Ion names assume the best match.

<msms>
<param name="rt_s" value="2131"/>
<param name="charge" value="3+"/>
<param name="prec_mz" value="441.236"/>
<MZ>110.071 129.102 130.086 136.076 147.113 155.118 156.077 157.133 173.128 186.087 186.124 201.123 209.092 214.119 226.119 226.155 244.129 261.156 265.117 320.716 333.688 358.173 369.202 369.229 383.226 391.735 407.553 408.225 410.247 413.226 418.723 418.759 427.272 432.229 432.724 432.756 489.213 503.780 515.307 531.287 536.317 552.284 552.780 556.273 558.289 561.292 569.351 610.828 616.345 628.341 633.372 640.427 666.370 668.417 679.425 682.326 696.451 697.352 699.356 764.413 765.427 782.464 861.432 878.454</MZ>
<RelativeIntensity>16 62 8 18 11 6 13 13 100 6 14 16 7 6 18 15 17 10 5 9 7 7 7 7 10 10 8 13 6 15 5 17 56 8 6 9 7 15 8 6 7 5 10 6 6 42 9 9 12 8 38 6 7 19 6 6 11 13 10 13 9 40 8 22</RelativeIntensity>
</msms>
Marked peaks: y1 147.113; y2 261.156; y3 408.225; y4 536.317; y5 633.372; y6 764.413; y7 878.454; y8++ 503.780; y9++ 561.292; y10++ 610.828; y10+++ 407.553; b2 201.123; b5 558.289; y1-H2O 129.102; y1-NH3 130.086; y2-NH3 244.129; y5-NH3 616.345; y7-NH3 861.432; y9-H2O++ 552.284; y9-NH3++ 552.780; a2 173.128; internal DKN 358.173; internal DKNM 489.213
Rank 1: TVDKNMPKFNK (prob. 0.99)
Formula: C58H96N16O17S
Calculated mass: 1320.6860 Da
Intensity explained: 48%
Backbone bonds with an ion: 10 of 10
Source protein: WD repeat-containing protein 48 (WDR48, Q8TAF3)
Observed mass: 1320.686 Da
Order not shown by the fragments: none

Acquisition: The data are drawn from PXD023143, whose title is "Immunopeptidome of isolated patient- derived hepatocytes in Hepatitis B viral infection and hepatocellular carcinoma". In terms of species, the sample is from Homo sapiens. Conditions of this sample: extract: HLA-I bound peptides (immunoprecipitation). These are peptides measured without any protease digest. Mass spectrometer: Orbitrap Fusion Lumos. Fragmentation method: HCD.